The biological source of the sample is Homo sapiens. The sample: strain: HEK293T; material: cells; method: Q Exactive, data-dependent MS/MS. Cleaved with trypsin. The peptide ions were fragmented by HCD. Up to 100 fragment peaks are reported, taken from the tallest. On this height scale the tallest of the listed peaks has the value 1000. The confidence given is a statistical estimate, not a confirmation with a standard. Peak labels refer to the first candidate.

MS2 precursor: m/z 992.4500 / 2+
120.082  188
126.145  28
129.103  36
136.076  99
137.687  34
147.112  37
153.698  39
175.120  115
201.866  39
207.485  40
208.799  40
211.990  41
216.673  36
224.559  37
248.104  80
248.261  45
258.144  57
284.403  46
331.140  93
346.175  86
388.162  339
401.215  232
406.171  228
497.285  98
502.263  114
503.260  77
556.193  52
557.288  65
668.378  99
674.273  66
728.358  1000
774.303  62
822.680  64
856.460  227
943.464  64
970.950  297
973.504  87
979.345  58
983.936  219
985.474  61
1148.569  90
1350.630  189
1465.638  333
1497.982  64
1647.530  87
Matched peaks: y1 175.120 | y3 401.215 | y4 502.263 | y6 728.358 | y7 856.460 | y9 1148.569 | y11 1350.630 | y12 1465.638 | b2 248.104 | b4 406.171 | b3-H2O 331.140 | b4-H2O 388.162 | precursor-NH3 2+ 983.936 | int(EK) 258.144 | imm F 120.082 | imm Y 136.076
Assignment: [Carbamyl]-GFTGIDSDYEKPETPER
Match probability: 0.99
Runners-up: none close
Matched intensity: 66%
Protein: Bifunctional 3'-phosphoadenosine 5'-phosphosulfate synthase 2 (PAPSS2, O95340)
Protein positions: 174-190
Organism: Homo sapiens
Observed mass: 1982.885 Da